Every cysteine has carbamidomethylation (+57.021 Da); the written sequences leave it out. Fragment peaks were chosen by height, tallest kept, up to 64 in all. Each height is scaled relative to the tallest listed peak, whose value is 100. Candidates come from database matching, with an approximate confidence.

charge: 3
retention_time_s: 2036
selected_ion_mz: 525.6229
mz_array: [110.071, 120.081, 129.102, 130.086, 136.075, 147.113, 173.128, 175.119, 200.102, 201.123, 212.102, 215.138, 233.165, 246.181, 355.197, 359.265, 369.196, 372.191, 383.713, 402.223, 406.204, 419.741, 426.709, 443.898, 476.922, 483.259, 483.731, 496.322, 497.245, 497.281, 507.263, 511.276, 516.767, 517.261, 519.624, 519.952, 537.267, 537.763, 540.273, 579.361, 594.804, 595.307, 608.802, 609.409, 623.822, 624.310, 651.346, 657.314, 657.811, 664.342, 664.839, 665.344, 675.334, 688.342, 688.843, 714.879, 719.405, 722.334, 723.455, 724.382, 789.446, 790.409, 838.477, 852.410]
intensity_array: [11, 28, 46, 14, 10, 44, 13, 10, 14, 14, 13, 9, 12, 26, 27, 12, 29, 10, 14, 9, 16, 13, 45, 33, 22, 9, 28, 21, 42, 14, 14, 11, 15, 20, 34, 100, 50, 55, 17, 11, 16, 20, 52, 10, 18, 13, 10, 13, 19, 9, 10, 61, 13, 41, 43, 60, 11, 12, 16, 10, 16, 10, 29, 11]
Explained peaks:
y1 +K	147.113
y2 +V	246.181
y3 +L	359.265
y4 +H	496.322
y5 +L	609.409
y6 +N	723.455
y7 +D	838.477
y7++	419.741
y12++	719.405
b6++	369.196
b7 +D	852.410
b7++	426.709
b8++ +N	483.731
b9++ +L	540.273
b10++ +H	608.802
b11++ +L	665.344
b12++ +V	714.879
y1-H2O	129.102
y1-NH3	130.086
p-H2O+++	519.624
p-NH3+++	519.952
imm(H)	110.071
Call: HRSWGLDNLHLVK
Confidence: 99%
Elemental formula: C71H111N23O18
Calculated monoisotopic mass: 1573.8477 Da
Precursor error: -0.6 ppm
Order not fixed by the main ion series: R2-L6

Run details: Conditions of this sample: run type: standard. Dissociation method: HCD. Sample: chemically synthesised peptides.